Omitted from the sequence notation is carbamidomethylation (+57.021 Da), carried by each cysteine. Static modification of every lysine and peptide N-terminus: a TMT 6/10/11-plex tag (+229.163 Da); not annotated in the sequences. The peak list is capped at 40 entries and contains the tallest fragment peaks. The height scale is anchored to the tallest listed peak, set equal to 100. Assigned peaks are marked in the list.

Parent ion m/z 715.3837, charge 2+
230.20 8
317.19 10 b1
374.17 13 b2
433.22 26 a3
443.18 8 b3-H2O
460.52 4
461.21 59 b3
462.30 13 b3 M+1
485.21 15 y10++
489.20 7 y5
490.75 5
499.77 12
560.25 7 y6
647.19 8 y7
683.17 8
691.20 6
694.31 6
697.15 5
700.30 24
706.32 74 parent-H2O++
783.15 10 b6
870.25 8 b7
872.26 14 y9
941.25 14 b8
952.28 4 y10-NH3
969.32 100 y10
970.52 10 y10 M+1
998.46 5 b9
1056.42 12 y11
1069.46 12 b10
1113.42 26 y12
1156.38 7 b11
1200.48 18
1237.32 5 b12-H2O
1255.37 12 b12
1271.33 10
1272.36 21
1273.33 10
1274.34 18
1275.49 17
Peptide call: SGSPPQSAGASVR (prob. 99%)
Calculated monoisotopic mass: 1428.7524 Da | Share of listed intensity explained: 73% | Backbone bonds with an ion: 11 of 12 | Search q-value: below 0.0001 | Source protein: Neogenin (Neo1, P97798) | Protein's organism: Mus musculus | Neutral mass: 1428.753 Da

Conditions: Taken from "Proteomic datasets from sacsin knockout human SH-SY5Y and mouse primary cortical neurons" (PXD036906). Taxon: Mus musculus. Protease for the digest: trypsin. For these spectra the fragmentation method was CID. Expect fragment mass errors of up to 0.5 m/z.